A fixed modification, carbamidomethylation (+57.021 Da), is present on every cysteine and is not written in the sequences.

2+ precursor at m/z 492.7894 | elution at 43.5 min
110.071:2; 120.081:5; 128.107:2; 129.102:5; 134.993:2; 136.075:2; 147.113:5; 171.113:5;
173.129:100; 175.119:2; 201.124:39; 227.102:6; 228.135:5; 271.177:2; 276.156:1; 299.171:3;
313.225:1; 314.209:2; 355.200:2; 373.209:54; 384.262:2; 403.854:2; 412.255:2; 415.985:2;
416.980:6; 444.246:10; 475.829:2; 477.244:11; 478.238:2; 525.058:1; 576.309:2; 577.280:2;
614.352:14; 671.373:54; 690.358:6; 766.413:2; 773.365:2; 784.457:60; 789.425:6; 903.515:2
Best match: SILGGLAPEK
How sure: near certain
Other possibilities: none
Mods: none | Formula: C44H77N11O14 | Calculated mass: 983.5651 Da | Explained intensity: 84% | Bonds covered: 7 of 9 | Taxon: Homo sapiens | Residues the ladder does not order: S1-I2, G5-L6
Identified fragments:
110.071:2 (?); 120.081:5 (?); 128.107:2 (?); 129.102:5 (y1-H2O); 134.993:2 (?); 136.075:2 (?); 147.113:5 (y1); 171.113:5 (internal-LG);
173.129:100 (a2); 175.119:2 (?); 201.124:39 (b2); 227.102:6 (internal-PE); 228.135:5 (internal-LGG); 271.177:2 (?); 276.156:1 (y2); 299.171:3 (internal-GGLA);
313.225:1 (?); 314.209:2 (b3); 355.200:2 (y3-H2O); 373.209:54 (y3); 384.262:2 (?); 403.854:2 (?); 412.255:2 (?); 415.985:2 (?);
416.980:6 (?); 444.246:10 (y4); 475.829:2 (?); 477.244:11 (?); 478.238:2 (?); 525.058:1 (?); 576.309:2 (?); 577.280:2 (?);
614.352:14 (y6); 671.373:54 (y7); 690.358:6 (?); 766.413:2 (?); 773.365:2 (?); 784.457:60 (y8); 789.425:6 (?); 903.515:2 (?)

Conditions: The sample is from Homo sapiens. Spectra were acquired by HCD fragmentation.